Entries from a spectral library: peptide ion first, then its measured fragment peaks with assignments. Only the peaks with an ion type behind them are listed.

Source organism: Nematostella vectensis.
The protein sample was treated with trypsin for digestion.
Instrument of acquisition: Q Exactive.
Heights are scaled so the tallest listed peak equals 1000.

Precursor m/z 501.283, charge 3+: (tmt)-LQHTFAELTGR
101.071   32 imm(Q)
110.071   1000 imm(H)
112.087   52 imm(R-NH3)
120.080   177 imm(F)
158.092   91 y1-NH3+
175.118   164 y1+
191.117   38 internal FA-CO
201.086   49 internal AE
215.113   60 y2-NH3+
215.138   33 internal LT
219.112   56 internal FA
221.103   36 internal HT-H2O
221.127   156 internal TF-CO
230.169   89 cleaved tag
232.139   49 y2+
239.113   23 internal HT
249.122   46 internal TF
315.258   50 a1+
316.160   83 y3-NH3+
320.159   18 internal TFA
343.253   222 b1+
348.154   57 internal FAE
443.316   87 a2+
446.270   204 y4+
471.311   783 b2+
557.302   40 y5-H2O+
575.312   205 y5+
580.374   307 a3+
591.341   25 b3-NH3+
608.369   444 b3+
646.349   479 y6+
681.421   109 a4+
691.405   364 b4-H2O+
709.416   301 b4+
793.416   348 y7+
828.488   23 a5+
838.473   89 b5-H2O+
856.484   32 b5+
876.452   24 y8-H2O+
894.463   118 y8+
909.510   48 b6-H2O+
927.521   37 b6+
1013.511   44 y9-H2O+
1038.552   63 b7-H2O+
1056.563   28 b7+
Est. probability: 0.99

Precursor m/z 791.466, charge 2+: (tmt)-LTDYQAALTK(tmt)
101.071   30 imm(Q)
136.075   100 imm(Y)
230.169   1000 cleaved tag
315.258   222 a1+
343.253   226 b1+
376.274   290 y1+
444.299   57 b2+
477.321   180 y2+
559.326   430 b3+
590.405   120 y3+
661.441   112 y4+
722.389   87 b4+
732.479   105 y5+
782.458   57 precursor-H2O++
822.454   42 a5+
843.511   32 y6-NH3+
850.448   147 b5+
860.539   56 y6+
893.488   23 a6+
921.485   145 b6+
992.521   166 b7+
1023.604   141 y7+
1105.604   76 b8+
1138.627   45 y8+
1206.656   29 b9+
Est. probability: 0.99

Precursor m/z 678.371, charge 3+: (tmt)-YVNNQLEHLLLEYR
101.071   144 imm(Q)
102.055   82 imm(E)
110.071   1000 imm(H)
112.087   38 imm(R-NH3)
136.075   114 imm(Y)
158.092   98 y1-NH3+
175.118   258 y1+
199.180   38 internal LL-CO
223.154   126 internal HL-CO
227.174   68 internal LL
229.092   47 internal NN
230.169   135 cleaved tag
243.108   33 internal NQ
243.133   41 internal LE
249.097   76 internal EH-H2O
251.149   131 internal HL
267.108   104 internal EH
321.154   100 y2-NH3+
338.181   537 y2+
362.181   40 internal LEH-H2O
364.232   32 internal HLL
380.191   93 internal LEH
393.232   316 b1+
464.305   168 a2+
467.223   64 y3+
492.300   251 b2+
493.275   33 internal LEHL
580.306   148 y4+
606.343   353 b3+
692.390   45 a4+
693.390   417 y5+
703.358   121 b4-NH3+
720.385   389 b4+
806.474   367 y6+
820.448   89 a5+
831.417   75 b5-NH3+
848.442   390 b5+
943.532   326 y7+
961.527   149 b6+
1054.563   40 y8-H2O+
1062.574   34 a7+
1072.574   188 y8+
1090.569   282 b7+
1185.657   70 y9+
1199.633   47 a8+
1210.603   49 b8-NH3+
1227.627   193 b8+
1340.710   68 b9+
1453.793   27 b10+
Est. probability: 0.99

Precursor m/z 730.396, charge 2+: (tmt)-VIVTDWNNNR
112.087   63 imm(R-NH3)
158.092   59 y1-NH3+
159.091   127 imm(W)
175.119   256 y1+
230.169   1000 cleaved tag
272.134   45 y2-NH3+
289.160   39 y2+
301.242   262 a1+
329.237   386 b1+
386.175   46 y3-NH3+
403.202   26 y3+
414.326   34 a2+
442.321   206 b2+
500.220   46 y4-NH3+
541.389   124 b3+
642.435   33 b4+
686.298   43 y5-NH3+
703.324   381 y5+
757.462   220 b5+
919.397   58 y7+
1018.465   61 y8+
1131.550   79 y9+
Est. probability: 0.99

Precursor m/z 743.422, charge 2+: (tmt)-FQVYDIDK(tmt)
101.071   16 imm(Q)
120.081   25 imm(F)
136.075   49 imm(Y)
200.139   20 internal QV-CO
228.134   14 internal QV
230.169   1000 cleaved tag
279.096   15 internal YD
349.242   172 a1+
359.247   14 y1-NH3+
376.274   640 y1+
377.237   416 b1+
474.274   12 y2-NH3+
477.300   82 a2+
491.301   104 y2+
505.295   438 b2+
576.368   106 a3+
604.380   239 y3+
719.411   129 y4+
739.430   28 a4+
767.426   101 b4+
865.424   13 b5-NH3+
882.457   531 b5+
967.544   12 a6+
981.541   119 y6+
995.536   79 b6+
1091.589   23 y7-H2O+
1109.601   83 y7+
1110.563   212 b7+
Est. probability: 0.99

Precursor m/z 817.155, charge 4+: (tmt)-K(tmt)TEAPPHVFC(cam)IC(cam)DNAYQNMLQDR
101.071   40 imm(Q)
110.071   101 imm(H)
120.081   37 imm(F)
133.043   76 imm(C(cam))
136.075   198 imm(Y)
158.092   26 y1-NH3+
175.118   244 y1+
230.169   32 cleaved tag
246.126   48 internal C(cam)I-CO
274.121   30 internal C(cam)I
276.064   24 internal C(cam)D
290.145   56 y2+
292.128   27 internal YQ
308.105   49 internal FC(cam)
390.106   35 internal C(cam)DN
401.176   25 y3-NH3+
418.203   76 y3+
461.143   24 internal C(cam)DNA
587.425   23 b1+
662.326   65 y5+
759.342   20 y6-NH3+
776.368   139 y6+
860.556   38 a4+
886.417   28 y7-H2O+
887.400   54 y7-NH3+
888.551   628 b4+
904.425   113 y7+
985.604   378 b5+
1054.661   29 a6+
1067.489   125 y8+
1082.656   86 b6+
1138.527   48 y9+
1191.720   432 a7+
1219.715   1000 b7+
1252.568   45 y10+
1290.788   76 a8+
1318.782   393 b8+
1367.595   35 y11+
1437.856   45 a9+
1465.851   197 b9+
1527.626   49 y12+
1597.885   166 a10+
1625.881   196 b10+
1710.968   44 a11+
1738.964   56 b11+
1898.995   25 b12+
2014.020   129 b13+
2128.062   101 b14+
2199.100   87 b15+
Est. probability: 0.99